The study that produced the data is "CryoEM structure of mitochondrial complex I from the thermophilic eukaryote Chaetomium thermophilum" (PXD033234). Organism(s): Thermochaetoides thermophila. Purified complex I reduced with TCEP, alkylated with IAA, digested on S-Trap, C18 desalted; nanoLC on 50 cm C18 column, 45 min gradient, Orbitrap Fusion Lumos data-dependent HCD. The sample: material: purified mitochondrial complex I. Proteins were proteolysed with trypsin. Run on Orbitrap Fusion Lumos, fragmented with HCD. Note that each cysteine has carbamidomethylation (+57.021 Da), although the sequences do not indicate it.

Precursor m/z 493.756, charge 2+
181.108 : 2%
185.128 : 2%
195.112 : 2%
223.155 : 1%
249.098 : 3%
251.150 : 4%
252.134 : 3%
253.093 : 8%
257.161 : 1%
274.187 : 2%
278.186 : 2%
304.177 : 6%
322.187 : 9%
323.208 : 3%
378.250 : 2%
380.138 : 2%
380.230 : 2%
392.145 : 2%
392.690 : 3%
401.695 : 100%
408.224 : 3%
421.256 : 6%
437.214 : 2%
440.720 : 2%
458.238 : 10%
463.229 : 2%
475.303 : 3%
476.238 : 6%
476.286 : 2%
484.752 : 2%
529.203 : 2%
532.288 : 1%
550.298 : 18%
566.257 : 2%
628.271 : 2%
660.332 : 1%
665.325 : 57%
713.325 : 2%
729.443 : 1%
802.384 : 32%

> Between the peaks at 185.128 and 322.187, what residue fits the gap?
A difference of 137.059 is observed; it matches histidine (H), residue mass 137.059.

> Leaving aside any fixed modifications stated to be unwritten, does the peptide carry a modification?
None to report.

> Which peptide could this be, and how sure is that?
1) ALHDEFVR (99%)

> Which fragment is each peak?
274.187 is y2; 421.256 is y3; 550.298 is y4; 665.325 is y5; 802.384 is y6; 401.695 is y6²⁺; 458.238 is y7²⁺; 185.128 is b2; 322.187 is b3; 437.214 is b4; 566.257 is b5; 713.325 is b6; 257.161 is y2-NH3; 532.288 is y4-H2O; 392.690 is y6-H2O²⁺; 304.177 is b3-H2O; 484.752 is precursor-H2O²⁺; 223.155 is LH-CO internal; 251.150 is LH internal; 253.093 is HD internal; 392.145 is DEF internal; 529.203 is HDEF internal

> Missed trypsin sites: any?
No site was missed.

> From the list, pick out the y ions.
y2, y3, y4, y5, y6 and y7.

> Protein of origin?
Succinate--CoA ligase [ADP-forming] subunit alpha, mitochondrial (CTHT_0068800, G0SH58, Chaetomium thermophilum), residues 323 to 330.

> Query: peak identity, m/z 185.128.
m/z 185.128 represents b2, namely the first 2 residues (AL), charge 1+.